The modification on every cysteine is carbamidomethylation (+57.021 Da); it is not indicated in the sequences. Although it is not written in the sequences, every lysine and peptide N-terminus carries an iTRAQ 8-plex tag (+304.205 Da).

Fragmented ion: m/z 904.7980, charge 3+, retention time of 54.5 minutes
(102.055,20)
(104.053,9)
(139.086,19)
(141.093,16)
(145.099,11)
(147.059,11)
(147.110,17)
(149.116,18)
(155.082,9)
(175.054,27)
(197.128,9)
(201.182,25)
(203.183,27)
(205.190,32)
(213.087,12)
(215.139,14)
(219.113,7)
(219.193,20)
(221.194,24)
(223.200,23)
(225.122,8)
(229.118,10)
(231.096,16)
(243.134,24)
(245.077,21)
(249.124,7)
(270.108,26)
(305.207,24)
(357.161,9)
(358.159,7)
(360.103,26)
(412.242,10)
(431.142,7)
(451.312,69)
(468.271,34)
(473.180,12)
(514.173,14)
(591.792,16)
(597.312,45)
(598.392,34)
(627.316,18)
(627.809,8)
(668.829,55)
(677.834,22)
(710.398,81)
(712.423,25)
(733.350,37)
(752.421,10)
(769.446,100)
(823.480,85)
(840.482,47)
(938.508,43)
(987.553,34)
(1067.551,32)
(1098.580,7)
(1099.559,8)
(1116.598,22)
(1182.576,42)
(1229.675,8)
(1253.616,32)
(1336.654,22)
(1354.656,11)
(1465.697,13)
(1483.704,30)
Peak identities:
mz,ion
102.055,immonium E
213.087,int(TE-18)
215.139,int(EI-28)
219.113,int(FA)
225.122,int(EI-18)
229.118,int(ID)
231.096,int(TE)
243.134,int(EI)
245.077,int(DE)
358.159,int(IDE)
360.103,int(DED)
451.312,y1
468.271,b1
597.312,b2
598.392,y2
710.398,b3
712.423,y3
752.421,y4-17
769.446,y4
823.480,b4
840.482,y5
938.508,b5
987.553,y6
1067.551,b6
1098.580,y7-18
1099.559,y7-17
1116.598,y7
1182.576,b7
1229.675,y8
1253.616,b8
1336.654,b9-18
1354.656,b9
1465.697,b10-18
1483.704,b10
Likeliest peptide: YEIIDEDATEIEFAGNFK, probability 99%
Mods: only the fixed ones
Chemical formula: C109[13C]14H186N26[15N]2O40
Monoisotopic mass: 2711.3792 Da
Error: -2.6 ppm
Matched intensity: 64%
Bonds covered: 17 of 17
Precursor neutral mass: 2711.372 Da
Specificity: one end was not made by the enzyme
Order not fixed by the main ion series: none

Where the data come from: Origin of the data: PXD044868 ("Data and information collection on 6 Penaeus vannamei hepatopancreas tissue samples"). Sample: Penaeus vannamei. Recorded for this sample: material: hepatopancreas; treatment: white spot syndrome virus infection; time: 12 h post infection. Protease for the digest: trypsin. For these measurements the instrument was Q Exactive HF.